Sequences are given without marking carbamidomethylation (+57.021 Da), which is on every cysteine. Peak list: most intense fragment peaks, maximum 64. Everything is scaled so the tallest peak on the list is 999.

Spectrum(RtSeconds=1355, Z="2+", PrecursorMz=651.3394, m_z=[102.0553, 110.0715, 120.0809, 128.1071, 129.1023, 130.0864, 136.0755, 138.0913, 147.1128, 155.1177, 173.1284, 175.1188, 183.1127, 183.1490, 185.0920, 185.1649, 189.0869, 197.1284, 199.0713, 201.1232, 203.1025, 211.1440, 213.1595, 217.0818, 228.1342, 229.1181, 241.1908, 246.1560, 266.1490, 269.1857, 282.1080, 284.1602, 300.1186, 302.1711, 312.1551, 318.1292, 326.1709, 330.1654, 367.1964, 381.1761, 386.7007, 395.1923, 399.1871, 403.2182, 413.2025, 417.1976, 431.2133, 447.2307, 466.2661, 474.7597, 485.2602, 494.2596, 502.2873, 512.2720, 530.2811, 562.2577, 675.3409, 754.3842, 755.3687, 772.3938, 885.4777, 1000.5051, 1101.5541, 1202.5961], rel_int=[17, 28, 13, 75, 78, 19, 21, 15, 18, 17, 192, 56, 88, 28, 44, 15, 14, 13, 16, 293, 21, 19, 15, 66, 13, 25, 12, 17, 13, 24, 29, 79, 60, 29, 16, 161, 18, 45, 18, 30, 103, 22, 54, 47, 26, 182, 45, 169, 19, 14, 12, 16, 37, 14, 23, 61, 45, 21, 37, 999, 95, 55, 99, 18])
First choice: VTTDIPLDSNAR
Match confidence: confident, 99%
Calculated mass: 1300.6623 Da
Error: +1.5 ppm
Intensity explained: 85%
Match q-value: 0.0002
Measured neutral mass: 1300.664 Da
Residues whose order the peaks leave open: S9-N10
Labelled peaks: a2 (173.1284); y1 (175.1188); b2-18 (183.1127); internal-IP-28 (183.1490); internal-TT-18 (185.0920); internal-TD-28 (189.0869); internal-TD-18 (199.0713); b2 (201.1232); internal-TT (203.1025); internal-IP (211.1440); internal-TD (217.0818); internal-DI (229.1181); y2 (246.1560); b3-18 (284.1602); internal-TTD-18 (300.1186); b3 (302.1711); internal-TDI-18 (312.1551); internal-TTD (318.1292); internal-DIP (326.1709); internal-TDI (330.1654); y7(2+) (386.7007); b4-18 (399.1871); internal-PLDS (413.2025); b4 (417.1976); internal-TTDI (431.2133); y4 (447.2307); a5 (502.2873); b5-18 (512.2720); b5 (530.2811); y5 (562.2577); y6 (675.3409); y7-18 (754.3842); y7-17 (755.3687); y7 (772.3938); y8 (885.4777); y9 (1000.5051); y10 (1101.5541); y11 (1202.5961)

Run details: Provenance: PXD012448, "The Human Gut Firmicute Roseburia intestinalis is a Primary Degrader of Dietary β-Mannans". Derived from Roseburia intestinalis L1-82. Digest: trypsin. Peptides were fragmented with HCD and the spectra were recorded on Q Exactive.